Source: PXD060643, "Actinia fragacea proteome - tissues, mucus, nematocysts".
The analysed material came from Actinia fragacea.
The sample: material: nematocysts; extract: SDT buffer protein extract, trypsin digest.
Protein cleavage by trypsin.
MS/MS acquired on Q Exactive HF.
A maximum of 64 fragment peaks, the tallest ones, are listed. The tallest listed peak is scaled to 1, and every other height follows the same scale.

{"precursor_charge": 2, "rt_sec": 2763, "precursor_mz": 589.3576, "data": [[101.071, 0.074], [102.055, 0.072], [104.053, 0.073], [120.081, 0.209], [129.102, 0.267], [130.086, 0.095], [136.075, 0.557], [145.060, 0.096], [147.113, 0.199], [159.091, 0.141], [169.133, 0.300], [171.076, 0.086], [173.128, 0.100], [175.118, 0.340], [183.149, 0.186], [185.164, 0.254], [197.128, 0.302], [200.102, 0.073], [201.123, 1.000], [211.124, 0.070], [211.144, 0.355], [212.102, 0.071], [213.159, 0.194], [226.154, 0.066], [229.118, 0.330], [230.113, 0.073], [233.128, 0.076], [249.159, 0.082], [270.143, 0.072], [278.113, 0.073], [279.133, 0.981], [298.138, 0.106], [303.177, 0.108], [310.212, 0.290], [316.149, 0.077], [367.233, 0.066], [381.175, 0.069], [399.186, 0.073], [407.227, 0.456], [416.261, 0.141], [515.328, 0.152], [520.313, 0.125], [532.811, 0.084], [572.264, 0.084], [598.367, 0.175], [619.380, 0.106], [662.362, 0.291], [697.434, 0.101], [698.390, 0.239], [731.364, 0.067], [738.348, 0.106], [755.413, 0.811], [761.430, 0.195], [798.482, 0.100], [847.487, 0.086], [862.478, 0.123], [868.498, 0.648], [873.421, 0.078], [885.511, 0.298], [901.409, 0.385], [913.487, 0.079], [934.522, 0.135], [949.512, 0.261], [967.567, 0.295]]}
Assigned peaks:
175.118 y1
698.390 y6
755.413 y7
868.498 y8
967.567 y9
532.811 y10²⁺
211.144 b2
310.212 b3
183.149 a2
367.233 PVIG internal
101.071 Imm-Q
Peptide call: LPVIGPNQAIR (firm)
Modified residues: none
Mass error: +2.3 ppm
Intensity explained: 26%
Backbone bonds with an ion: 6 of 10
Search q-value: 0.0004
Source protein: Major vault protein (LOC116291279, A0A6P8HEW9)
Protein positions: 112-122
Neutral mass: 1176.701 Da
Another precursor seems to contribute: DLSTVM[Oxidation]VLQR, 2+, precursor 589.32. Ions: b2 229.118, y2 303.177, b3 316.149, y3 416.261, y4 515.328, y5 662.362, y6 761.430, y7 862.478, y8 949.512